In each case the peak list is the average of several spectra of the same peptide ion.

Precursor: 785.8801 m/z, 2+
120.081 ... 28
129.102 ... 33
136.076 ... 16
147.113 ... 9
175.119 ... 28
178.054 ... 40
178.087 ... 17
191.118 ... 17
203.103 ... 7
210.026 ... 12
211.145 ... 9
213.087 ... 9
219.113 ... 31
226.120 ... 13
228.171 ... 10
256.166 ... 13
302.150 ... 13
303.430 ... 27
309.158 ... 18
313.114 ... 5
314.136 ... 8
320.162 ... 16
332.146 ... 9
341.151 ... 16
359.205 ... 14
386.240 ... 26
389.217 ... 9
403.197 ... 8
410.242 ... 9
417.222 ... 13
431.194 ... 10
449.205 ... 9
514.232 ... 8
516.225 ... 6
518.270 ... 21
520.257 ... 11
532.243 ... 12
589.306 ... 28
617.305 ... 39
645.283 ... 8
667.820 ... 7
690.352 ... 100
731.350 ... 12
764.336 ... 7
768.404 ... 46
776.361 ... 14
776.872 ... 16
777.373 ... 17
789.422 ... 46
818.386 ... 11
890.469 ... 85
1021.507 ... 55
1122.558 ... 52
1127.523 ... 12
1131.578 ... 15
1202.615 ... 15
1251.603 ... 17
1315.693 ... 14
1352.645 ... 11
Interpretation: FATETMTVTATGNAR, confident
Chemical formula: C65H107N19O24S | Calculated mass: 1569.7457 Da | Intensity explained: 59% | Backbone bonds with an ion: 11 of 14
Ions assigned:
m/z 120.081: F immonium
m/z 175.119: y1
m/z 191.118: a2
m/z 219.113: b2
m/z 302.150: b3-H2O
m/z 314.136: int. TET-H2O
m/z 320.162: b3
m/z 332.146: int. TET
m/z 417.222: y4
m/z 431.194: b4-H2O
m/z 449.205: b4
m/z 518.270: y5
m/z 532.243: b5-H2O
m/z 589.306: y6
m/z 617.305: y12-H2O++
m/z 667.820: y13-H2O++
m/z 690.352: y7
m/z 764.336: b7-H2O
m/z 776.872: parent-H2O++
m/z 777.373: parent-NH3++
m/z 789.422: y8
m/z 890.469: y9
m/z 1021.507: y10
m/z 1122.558: y11
m/z 1251.603: y12
m/z 1352.645: y13

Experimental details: The sample material stems from Escherichia coli. Fragmentation by HCD.